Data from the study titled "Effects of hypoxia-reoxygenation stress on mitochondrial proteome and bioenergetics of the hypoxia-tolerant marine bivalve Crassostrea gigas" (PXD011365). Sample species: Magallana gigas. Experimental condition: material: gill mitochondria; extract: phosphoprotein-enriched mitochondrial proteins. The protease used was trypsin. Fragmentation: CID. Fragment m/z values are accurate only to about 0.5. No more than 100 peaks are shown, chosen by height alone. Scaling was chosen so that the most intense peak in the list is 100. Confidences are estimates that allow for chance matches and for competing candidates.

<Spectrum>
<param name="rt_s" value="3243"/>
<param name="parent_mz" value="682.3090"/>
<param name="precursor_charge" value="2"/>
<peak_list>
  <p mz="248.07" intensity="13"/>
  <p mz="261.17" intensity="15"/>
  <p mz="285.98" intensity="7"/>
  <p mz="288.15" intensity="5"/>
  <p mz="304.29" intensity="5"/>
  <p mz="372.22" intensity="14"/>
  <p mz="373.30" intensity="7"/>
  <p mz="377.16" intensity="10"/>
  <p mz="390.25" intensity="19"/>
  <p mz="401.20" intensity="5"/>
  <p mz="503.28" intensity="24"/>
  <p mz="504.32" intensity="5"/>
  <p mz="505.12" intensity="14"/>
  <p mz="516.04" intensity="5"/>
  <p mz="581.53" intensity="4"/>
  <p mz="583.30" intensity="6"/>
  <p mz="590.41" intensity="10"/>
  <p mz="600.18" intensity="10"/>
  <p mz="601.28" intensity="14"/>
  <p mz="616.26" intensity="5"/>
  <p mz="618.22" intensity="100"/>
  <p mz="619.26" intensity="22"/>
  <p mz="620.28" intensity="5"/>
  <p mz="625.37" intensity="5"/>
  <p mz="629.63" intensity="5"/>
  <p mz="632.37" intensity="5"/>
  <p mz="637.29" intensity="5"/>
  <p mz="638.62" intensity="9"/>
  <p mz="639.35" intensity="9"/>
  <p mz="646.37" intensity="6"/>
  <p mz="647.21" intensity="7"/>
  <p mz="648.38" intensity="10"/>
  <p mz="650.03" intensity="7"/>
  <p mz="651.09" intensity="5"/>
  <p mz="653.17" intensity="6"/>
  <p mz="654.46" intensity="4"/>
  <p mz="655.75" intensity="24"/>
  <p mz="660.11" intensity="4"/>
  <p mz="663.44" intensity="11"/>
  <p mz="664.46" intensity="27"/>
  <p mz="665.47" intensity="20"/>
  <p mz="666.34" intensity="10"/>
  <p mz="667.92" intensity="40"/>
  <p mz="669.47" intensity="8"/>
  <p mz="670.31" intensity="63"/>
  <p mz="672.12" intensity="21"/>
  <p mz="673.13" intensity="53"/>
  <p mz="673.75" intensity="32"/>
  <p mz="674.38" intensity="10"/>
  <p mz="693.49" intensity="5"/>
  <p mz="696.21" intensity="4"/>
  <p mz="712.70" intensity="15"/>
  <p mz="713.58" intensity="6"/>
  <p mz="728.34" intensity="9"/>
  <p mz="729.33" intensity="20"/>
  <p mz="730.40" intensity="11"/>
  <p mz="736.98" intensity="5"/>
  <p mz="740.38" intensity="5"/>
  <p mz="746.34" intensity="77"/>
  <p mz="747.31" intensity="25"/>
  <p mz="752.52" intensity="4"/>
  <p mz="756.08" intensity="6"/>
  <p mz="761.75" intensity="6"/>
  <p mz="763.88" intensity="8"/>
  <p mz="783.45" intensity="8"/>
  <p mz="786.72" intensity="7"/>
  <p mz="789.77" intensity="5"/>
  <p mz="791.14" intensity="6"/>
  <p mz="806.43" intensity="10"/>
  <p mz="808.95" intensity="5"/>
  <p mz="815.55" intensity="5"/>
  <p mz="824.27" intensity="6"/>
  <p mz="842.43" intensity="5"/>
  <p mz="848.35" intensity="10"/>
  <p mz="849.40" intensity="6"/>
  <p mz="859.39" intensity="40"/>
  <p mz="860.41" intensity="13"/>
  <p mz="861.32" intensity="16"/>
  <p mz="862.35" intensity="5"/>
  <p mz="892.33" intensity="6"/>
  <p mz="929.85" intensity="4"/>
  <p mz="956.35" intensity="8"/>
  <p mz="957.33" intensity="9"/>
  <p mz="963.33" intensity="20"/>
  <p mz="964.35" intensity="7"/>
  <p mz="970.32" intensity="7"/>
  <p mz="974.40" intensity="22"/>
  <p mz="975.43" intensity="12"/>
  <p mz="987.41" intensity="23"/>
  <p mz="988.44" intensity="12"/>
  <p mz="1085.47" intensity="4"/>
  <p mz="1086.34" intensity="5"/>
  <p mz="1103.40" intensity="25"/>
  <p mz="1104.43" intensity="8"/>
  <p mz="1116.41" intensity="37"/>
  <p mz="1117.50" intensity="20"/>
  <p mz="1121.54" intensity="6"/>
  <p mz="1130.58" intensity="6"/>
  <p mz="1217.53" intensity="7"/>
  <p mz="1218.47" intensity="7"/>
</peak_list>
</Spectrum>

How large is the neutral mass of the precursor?
1362.603 Da, the result of (m/z minus 1.00728) times 2.

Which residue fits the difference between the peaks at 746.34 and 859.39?
The match is leucine or isoleucine (L/I): gap 113.05, residue mass 113.08.

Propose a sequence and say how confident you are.
* SC[+57.0215]EQLQDLENK | 0.99

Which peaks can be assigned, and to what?
261.17 [y2], 390.25 [y3], 503.28 [y4], 746.34 [y6], 859.39 [y7], 987.41 [y8], 1116.41 [y9], 248.07 [b2], 377.16 [b3], 505.12 [b4], 861.32 [b7], 974.40 [b8], 1103.40 [b9], 1217.53 [b10], 372.22 [y3-H2O], 842.43 [y7-NH3], 600.18 [b5-H2O], 956.35 [b8-H2O], 957.33 [b8-NH3], 1085.47 [b9-H2O], 1086.34 [b9-NH3], 601.28 [y5-NH3 or b5-NH3], 618.22 [y5 or b5], 728.34 [y6-H2O or b6-H2O], 729.33 [y6-NH3 or b6-NH3], 673.13 [precursor-H2O 2+], 504.32 [y4 isotope], 747.31 [y6 isotope], 860.41 [y7 isotope], 862.35 [b7 isotope], 975.43 [b8 isotope], 988.44 [y8 isotope], 1104.43 [b9 isotope], 1117.50 [y9 isotope], 1218.47 [b10 isotope]

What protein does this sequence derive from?
Mitochondria-eating protein (CGI_10021277, K1S0J9), residues 93 to 103.

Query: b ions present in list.
b2, b3, b4, b7, b8, b9 and b10.

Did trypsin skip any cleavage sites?
No missed cleavages.